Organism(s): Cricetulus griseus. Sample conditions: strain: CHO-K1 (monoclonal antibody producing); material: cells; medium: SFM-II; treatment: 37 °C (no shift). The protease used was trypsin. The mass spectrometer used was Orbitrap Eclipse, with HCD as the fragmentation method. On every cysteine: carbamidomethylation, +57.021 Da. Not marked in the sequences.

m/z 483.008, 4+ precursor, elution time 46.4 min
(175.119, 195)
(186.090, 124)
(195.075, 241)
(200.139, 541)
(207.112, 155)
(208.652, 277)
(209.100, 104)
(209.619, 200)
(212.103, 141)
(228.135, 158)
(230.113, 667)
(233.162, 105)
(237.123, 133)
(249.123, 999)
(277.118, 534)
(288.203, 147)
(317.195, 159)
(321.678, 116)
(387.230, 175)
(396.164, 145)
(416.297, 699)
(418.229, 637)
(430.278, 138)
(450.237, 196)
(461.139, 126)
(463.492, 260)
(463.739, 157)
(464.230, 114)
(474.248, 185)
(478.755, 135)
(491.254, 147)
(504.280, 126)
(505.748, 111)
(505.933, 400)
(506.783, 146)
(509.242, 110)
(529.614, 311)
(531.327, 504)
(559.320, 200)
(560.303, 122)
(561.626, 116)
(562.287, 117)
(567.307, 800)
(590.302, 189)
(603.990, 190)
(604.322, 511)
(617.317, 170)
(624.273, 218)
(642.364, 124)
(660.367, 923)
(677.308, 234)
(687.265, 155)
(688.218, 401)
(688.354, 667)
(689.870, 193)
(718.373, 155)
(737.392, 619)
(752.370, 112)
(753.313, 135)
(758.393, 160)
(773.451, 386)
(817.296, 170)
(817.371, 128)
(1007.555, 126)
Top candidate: TQLAHNKESFLEDIRK
Assignment confidence: 0.99
Runners-up: -
Theoretical neutral mass: 1928.0116 Da | Bond coverage: 9 of 15 | Measured neutral mass: 1928.003 Da | Order taken from the database: T1-Q2, N6-E8, S9-F10, I14-K16
What each peak is:
(175.119, 195) (none)
(186.090, 124) (none)
(195.075, 241) (none)
(200.139, 541) (y3-NH3(2+))
(207.112, 155) (none)
(208.652, 277) (y3(2+))
(209.100, 104) (none)
(209.619, 200) (none)
(212.103, 141) (b2-H2O)
(228.135, 158) (none)
(230.113, 667) (b2)
(233.162, 105) (none)
(237.123, 133) (none)
(249.123, 999) (none)
(277.118, 534) (none)
(288.203, 147) (none)
(317.195, 159) (none)
(321.678, 116) (y5-H2O(2+))
(387.230, 175) (y6(2+))
(396.164, 145) (none)
(416.297, 699) (y3)
(418.229, 637) (none)
(430.278, 138) (none)
(450.237, 196) (none)
(461.139, 126) (none)
(463.492, 260) (none)
(463.739, 157) (none)
(464.230, 114) (none)
(474.248, 185) (none)
(478.755, 135) (precursor-NH3(4+))
(491.254, 147) (none)
(504.280, 126) (y8(2+))
(505.748, 111) (none)
(505.933, 400) (y12(3+))
(506.783, 146) (none)
(509.242, 110) (HNKE internal)
(529.614, 311) (y13(3+))
(531.327, 504) (y4)
(559.320, 200) (none)
(560.303, 122) (none)
(561.626, 116) (none)
(562.287, 117) (none)
(567.307, 800) (y14(3+))
(590.302, 189) (none)
(603.990, 190) (none)
(604.322, 511) (none)
(617.317, 170) (none)
(624.273, 218) (none)
(642.364, 124) (none)
(660.367, 923) (y5)
(677.308, 234) (none)
(687.265, 155) (none)
(688.218, 401) (none)
(688.354, 667) (none)
(689.870, 193) (y11(2+))
(718.373, 155) (none)
(737.392, 619) (none)
(752.370, 112) (none)
(753.313, 135) (none)
(758.393, 160) (y12(2+))
(773.451, 386) (y6)
(817.296, 170) (none)
(817.371, 128) (none)
(1007.555, 126) (y8)